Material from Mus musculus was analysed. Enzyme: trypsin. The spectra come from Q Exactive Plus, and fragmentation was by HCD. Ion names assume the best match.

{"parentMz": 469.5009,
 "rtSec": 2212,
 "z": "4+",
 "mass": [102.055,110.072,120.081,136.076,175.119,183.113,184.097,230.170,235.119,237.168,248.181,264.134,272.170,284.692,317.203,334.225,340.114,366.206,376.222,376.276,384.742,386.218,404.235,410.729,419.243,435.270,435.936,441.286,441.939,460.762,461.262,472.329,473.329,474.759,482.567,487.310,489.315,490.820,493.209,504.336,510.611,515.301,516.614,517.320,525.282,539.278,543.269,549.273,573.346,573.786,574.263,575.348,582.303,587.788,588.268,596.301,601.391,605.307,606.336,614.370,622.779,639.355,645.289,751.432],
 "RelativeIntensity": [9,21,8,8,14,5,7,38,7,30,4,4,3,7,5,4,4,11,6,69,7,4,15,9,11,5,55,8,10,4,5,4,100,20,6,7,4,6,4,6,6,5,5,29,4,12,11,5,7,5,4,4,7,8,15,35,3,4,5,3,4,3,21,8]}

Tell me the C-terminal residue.
Residue: lysine (K).

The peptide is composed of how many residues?
12 residues long.

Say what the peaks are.
102.055 is imm(E); 110.072 is imm(H); 230.170 is intact tag; 235.119 is internal-PH; 237.168 is y2^2; 317.203 is b1; 376.222 is b5^2; 376.276 is y1; 386.218 is b2-H2O; 404.235 is b2; 410.729 is b6-H3PO4^2; 473.329 is y2; 474.759 is b7-H3PO4^2; 517.320 is b3; 539.278 is b8-H3PO4^2; 588.268 is b8^2; 596.301 is b9-H3PO4^2; 614.370 is b4; 645.289 is b9^2; 751.432 is b5

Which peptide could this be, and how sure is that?
[TMT6plex]-SSLPHS[Phospho]QENLPK[TMT6plex] - very high, 99%

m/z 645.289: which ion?
The peak at m/z 645.289 is assigned to b9^2, which represents the first 9 residues (SSLPHSQEN), charge 2+.

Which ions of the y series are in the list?
y1 and y2.